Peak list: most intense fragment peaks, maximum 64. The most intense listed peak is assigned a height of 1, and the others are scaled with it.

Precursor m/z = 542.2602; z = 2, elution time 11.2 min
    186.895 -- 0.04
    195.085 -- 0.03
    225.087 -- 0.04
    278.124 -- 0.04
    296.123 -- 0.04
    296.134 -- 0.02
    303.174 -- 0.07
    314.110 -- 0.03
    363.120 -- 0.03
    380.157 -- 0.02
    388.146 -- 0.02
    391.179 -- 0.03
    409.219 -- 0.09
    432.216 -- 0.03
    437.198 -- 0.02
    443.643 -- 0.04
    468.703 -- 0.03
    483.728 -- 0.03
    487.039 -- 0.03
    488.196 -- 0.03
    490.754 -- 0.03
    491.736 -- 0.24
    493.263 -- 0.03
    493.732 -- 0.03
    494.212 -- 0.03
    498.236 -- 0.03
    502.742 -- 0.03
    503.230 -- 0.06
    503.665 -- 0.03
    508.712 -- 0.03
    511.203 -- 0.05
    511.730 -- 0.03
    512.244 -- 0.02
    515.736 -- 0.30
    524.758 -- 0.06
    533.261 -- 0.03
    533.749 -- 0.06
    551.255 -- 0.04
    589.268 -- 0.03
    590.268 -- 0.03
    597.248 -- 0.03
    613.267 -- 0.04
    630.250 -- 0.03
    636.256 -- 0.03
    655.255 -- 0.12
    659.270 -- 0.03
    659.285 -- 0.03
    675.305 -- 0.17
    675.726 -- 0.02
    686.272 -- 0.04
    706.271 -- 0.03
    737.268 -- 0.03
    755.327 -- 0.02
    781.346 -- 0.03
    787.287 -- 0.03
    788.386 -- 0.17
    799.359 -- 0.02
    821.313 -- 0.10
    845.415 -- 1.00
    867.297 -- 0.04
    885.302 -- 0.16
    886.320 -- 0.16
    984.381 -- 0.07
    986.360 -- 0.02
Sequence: THGLNEEQR [very strong, 99%]
Molecular formula: C43H70N16O17 | Theoretical neutral mass: 1082.5105 Da | Error: -4.3 ppm | Explained intensity: 46% | Cleavages seen: 6 of 8 | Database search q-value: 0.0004 | Source protein: Importin-7 (IPO7, O95373) | Position in protein: 981-989 | Protein's organism: Homo sapiens
Fragment assignments: [(303.174, "y2 +QR"), (432.216, "y3 +E"), (675.305, "y5 +NE"), (788.386, "y6 +L"), (845.415, "y7 +G"), (491.736, "y8++ +H"), (296.134, "b3 +THG"), (409.219, "b4 +L"), (781.346, "b7 +NEE"), (391.179, "b7++"), (278.124, "b3-H2O"), (533.261, "p-H2O++"), (533.749, "p-NH3++")]

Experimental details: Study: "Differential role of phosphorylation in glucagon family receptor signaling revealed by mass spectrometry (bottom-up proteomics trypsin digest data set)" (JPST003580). Sampled organism(s): Homo sapiens. Recorded for this sample: strain: FreeStyle 293-F; material: cells; treatment: glucagon (1-29); dose: 1 µM; time: 10 min. The sample was digested using trypsin.